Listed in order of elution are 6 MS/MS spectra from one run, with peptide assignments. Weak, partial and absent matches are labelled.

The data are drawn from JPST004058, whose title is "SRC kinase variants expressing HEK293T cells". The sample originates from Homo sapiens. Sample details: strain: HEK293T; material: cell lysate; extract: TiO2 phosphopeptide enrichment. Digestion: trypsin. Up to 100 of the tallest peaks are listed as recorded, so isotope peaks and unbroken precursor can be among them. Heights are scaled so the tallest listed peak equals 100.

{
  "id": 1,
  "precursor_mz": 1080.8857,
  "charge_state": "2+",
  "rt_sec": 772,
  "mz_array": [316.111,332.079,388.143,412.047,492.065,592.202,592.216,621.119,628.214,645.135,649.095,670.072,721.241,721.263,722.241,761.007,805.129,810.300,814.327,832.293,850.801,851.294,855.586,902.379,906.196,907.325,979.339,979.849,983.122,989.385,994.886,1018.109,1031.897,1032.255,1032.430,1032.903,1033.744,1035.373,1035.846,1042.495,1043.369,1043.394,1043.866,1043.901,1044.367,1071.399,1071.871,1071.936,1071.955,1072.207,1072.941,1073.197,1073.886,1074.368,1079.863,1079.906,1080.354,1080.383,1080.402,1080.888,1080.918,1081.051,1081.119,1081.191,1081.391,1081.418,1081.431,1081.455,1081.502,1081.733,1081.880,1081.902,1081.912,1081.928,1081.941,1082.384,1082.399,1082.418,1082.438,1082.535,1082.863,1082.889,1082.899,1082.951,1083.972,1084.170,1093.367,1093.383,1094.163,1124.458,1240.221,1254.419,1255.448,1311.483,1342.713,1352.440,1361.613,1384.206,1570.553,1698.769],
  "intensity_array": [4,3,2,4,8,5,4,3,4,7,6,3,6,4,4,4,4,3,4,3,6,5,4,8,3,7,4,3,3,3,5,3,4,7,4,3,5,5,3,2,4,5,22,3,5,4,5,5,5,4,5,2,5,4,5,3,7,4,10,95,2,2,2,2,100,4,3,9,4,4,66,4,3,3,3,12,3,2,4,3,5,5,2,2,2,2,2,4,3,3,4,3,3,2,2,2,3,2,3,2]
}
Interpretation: KAEQGS[Phospho]EEEGEGEEEEEEG - 75%
Neutral mass: 2159.757 Da
Labelled peaks: 316.111 [y3-H2O], 592.216 [y5], 721.263 [y6], 810.300 [b7], 832.293 [y7-H2O], 907.325 [y8], 1031.897 [prec-H3PO4^2+], 1043.369 [b18^2+], 1071.871 [prec-H2O^2+], 1080.888 [prec^2+], 1093.383 [y10], 1311.483 [b12]

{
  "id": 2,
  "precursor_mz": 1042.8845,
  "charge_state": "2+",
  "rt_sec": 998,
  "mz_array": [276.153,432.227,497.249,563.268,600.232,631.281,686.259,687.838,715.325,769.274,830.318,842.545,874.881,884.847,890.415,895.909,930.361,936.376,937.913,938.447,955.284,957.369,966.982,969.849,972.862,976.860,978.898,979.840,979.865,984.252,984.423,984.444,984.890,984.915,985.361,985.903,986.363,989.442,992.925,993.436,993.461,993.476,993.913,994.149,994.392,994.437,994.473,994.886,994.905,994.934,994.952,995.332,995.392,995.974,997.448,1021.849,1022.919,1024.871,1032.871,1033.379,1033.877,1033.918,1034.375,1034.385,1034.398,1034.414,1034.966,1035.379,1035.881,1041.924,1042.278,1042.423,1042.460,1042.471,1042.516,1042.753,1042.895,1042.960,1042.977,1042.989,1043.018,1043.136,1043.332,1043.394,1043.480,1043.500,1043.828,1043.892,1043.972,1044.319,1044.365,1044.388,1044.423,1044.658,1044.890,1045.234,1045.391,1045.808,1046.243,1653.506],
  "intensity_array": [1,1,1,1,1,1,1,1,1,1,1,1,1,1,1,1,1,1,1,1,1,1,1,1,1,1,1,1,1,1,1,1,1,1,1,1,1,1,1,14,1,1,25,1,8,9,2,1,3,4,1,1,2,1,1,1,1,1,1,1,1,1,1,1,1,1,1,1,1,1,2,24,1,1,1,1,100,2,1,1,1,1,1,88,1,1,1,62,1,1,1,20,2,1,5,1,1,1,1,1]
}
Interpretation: DGS[Phospho]GTPSRHS[Phospho]LSGSS[Phospho]PGMK - 15%; or DGSGT[Phospho]PSRHS[Phospho]LSGSS[Phospho]PGMK - 10%; or DGS[Phospho]GT[Phospho]PSRHSLSGSS[Phospho]PGMK - 10%; or DGS[Phospho]GTPS[Phospho]RHSLSGSS[Phospho]PGMK - 10%
Neutral mass: 2083.754 Da
Labelled peaks for the leading candidate: 432.227 [y4], 686.259 [y6], 830.318 [y8], 936.376 [y18-H3PO4^2+], 957.369 [b9-H2O], 976.860 [y18-NH3^2+], 985.361 [y18^2+], 1033.877 [prec-H2O^2+], 1034.375 [prec-H2O^2+ M+1], 1034.385 [prec-H2O^2+ M+1], 1653.506 [b15]

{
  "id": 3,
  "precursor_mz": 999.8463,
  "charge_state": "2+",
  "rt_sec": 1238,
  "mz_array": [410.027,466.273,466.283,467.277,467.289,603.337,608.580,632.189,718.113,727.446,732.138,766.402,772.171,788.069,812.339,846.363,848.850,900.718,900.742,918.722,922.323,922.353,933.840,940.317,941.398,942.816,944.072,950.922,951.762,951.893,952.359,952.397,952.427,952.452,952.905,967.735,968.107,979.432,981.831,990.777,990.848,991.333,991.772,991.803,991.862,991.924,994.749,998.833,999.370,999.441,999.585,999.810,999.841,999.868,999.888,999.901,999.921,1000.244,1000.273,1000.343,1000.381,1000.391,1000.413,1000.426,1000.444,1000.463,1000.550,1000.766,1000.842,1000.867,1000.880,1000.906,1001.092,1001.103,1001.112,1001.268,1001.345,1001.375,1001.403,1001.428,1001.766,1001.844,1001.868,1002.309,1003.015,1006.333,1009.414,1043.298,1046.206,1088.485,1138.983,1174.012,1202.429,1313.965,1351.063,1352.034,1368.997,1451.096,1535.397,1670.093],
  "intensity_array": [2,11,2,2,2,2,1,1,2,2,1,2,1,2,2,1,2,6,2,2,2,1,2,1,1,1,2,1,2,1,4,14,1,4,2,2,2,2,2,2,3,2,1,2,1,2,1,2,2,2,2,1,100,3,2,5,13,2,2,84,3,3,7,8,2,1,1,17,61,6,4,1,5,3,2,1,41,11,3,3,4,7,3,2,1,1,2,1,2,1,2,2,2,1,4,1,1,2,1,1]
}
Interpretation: unidentified
Neutral mass: 1997.678 Da

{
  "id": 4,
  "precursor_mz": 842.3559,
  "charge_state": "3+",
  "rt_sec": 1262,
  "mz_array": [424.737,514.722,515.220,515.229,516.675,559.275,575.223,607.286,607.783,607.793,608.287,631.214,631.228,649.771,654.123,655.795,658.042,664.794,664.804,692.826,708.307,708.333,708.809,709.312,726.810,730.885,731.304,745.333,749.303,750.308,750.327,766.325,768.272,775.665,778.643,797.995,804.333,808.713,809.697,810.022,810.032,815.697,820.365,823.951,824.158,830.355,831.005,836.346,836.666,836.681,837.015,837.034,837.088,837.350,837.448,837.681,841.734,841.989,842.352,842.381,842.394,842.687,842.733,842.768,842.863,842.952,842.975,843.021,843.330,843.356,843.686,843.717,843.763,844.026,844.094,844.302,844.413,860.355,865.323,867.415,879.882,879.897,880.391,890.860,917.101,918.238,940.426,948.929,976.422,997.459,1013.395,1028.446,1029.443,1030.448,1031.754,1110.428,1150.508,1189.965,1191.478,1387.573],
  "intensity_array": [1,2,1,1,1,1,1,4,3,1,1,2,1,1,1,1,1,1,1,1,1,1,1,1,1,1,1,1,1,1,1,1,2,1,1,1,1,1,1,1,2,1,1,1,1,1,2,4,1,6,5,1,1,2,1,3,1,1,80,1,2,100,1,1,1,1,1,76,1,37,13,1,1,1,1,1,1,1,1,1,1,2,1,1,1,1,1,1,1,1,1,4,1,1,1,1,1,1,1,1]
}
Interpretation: NSS[Phospho]YVHGGLDSN[Deamidated]GKPADAVY[Phospho]GQK - 40%; or NSSY[Phospho]VHGGLDSNGKPADAVY[Phospho]GQK picked at isotope +1 - 10%
Neutral mass: 2524.046 Da
Labelled peaks for the leading candidate: 514.722 [y9^2+], 515.220 [y9^2+ M+1], 515.229 [y9^2+ M+1], 575.223 [y4], 607.286 [y11^2+], 607.783 [y11^2+ M+1], 607.793 [y11^2+ M+1], 608.287 [y11^2+ M+2], 631.214 [b5], 655.795 [y12-H2O^2+], 664.794 [y12^2+], 708.307 [y13^2+], 708.809 [y13^2+ M+1], 709.312 [y13^2+ M+2], 745.333 [y6], 749.303 [b14^2+], 768.272 [b6], 804.333 [y22^3+], 809.697 [prec-H3PO4^3+], 810.032 [prec-H3PO4^3+ M+1], 836.346 [prec-H2O^3+], 836.666 [prec-NH3^3+], 836.681 [prec-H2O^3+ M+1], 837.015 [prec-H2O^3+ M+2], 837.350 [prec-H2O^3+ M+3], 842.352 [prec^3+], 842.687 [prec^3+ M+1], 860.355 [y7], 890.860 [b17^2+], 997.459 [y19^2+], 1028.446 [y9], 1029.443 [y9 M+1], 1030.448 [y9 M+2], 1110.428 [b10], 1189.965 [b22^2+]

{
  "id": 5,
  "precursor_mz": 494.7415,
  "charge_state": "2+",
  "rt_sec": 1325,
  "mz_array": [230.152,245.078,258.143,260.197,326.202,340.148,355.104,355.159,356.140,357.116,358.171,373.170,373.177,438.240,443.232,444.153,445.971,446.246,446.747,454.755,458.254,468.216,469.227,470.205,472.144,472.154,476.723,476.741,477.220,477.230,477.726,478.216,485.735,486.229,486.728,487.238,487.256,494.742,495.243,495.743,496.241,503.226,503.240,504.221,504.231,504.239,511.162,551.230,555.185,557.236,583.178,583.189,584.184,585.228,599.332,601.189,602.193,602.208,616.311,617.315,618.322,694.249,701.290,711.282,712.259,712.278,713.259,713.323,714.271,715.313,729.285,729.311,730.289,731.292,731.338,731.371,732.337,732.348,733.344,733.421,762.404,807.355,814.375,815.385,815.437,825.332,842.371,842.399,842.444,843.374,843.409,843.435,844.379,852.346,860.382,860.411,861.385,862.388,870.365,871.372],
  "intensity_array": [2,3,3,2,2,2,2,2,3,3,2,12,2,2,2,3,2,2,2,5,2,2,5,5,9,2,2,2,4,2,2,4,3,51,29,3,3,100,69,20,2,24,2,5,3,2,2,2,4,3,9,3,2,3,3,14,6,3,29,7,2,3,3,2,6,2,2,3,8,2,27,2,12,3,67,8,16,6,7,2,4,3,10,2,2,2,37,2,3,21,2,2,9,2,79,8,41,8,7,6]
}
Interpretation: KEDLY[Phospho]LK - 99%
Explained intensity: 82% | Protein: Elongation factor 2 (EEF2, P13639) | Neutral mass: 987.468 Da
Labelled peaks: 230.152 [a2], 245.078 [internal-ED], 258.143 [b2], 260.197 [y2], 355.159 [b3-H2O], 373.170 [b3], 469.227 [b4-NH3], 470.205 [internal-LY[Phospho]L], 472.144 [internal-DLY[Phospho]], 485.735 [prec-H2O^2+], 486.229 [prec-NH3^2+], 486.728 [prec-NH3^2+ M+1], 494.742 [prec^2+], 495.243 [prec^2+ M+1], 495.743 [prec^2+ M+2], 496.241 [prec^2+ M+3], 503.226 [y3], 504.231 [y3 M+1], 585.228 [internal-DLY[Phospho]L], 601.189 [internal-EDLY[Phospho]], 602.193 [internal-EDLY[Phospho] M+1], 616.311 [y4], 617.315 [y4 M+1], 618.322 [y4 M+2], 701.290 [a5], 712.259 [b5-NH3], 713.259 [b5-NH3 M+1], 713.323 [y5-H2O], 729.285 [b5], 730.289 [b5 M+1], 731.292 [b5 M+2], 731.338 [y5], 732.337 [y5 M+1], 732.348 [y5 M+1], 733.344 [y5 M+2], 814.375 [a6], 815.385 [a6 M+1], 842.371 [b6], 843.374 [b6 M+1], 844.379 [b6 M+2], 860.382 [y6], 861.385 [y6 M+1], 862.388 [y6 M+2]

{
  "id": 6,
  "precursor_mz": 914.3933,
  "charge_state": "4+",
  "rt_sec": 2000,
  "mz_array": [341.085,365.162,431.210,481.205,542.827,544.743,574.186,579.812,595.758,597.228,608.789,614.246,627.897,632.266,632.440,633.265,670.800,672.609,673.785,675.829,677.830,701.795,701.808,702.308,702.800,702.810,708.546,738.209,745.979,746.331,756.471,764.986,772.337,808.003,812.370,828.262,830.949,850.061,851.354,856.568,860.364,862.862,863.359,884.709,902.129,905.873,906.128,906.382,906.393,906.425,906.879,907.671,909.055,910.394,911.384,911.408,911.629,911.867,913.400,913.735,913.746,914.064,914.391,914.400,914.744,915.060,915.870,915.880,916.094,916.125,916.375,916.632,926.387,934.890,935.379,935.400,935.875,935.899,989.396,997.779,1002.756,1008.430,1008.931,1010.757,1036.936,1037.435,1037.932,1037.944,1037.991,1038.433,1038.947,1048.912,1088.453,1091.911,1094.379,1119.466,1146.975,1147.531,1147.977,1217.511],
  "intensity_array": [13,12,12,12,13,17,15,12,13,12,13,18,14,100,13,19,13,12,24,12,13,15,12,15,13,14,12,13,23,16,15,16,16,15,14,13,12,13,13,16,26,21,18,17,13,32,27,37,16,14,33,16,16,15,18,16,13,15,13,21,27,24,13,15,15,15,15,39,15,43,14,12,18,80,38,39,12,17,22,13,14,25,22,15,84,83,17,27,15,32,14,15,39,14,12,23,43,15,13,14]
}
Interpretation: QGSGSSQPM[Oxidation]EVQEGYGFGSGDDPY[Phospho]SSAEPHVSGVK picked at isotope +1 - 65%
Neutral mass: 3653.544 Da (M+1 peak)
Labelled peaks: 614.246 [b7-H2O], 632.266 [b7], 633.265 [b7 M+1], 672.609 [y19^3+], 745.979 [y21^3+], 764.986 [y22^3+], 808.003 [y23^3+], 862.862 [y16^2+], 863.359 [y16^2+ M+1], 926.387 [y18-NH3^2+], 934.890 [y18^2+], 1008.430 [y19^2+], 1008.931 [y19^2+ M+1], 1036.936 [y20^2+], 1037.435 [y20^2+ M+1], 1037.932 [y20^2+ M+2], 1037.944 [y20^2+ M+2], 1038.433 [y20^2+ M+3], 1146.975 [y22^2+]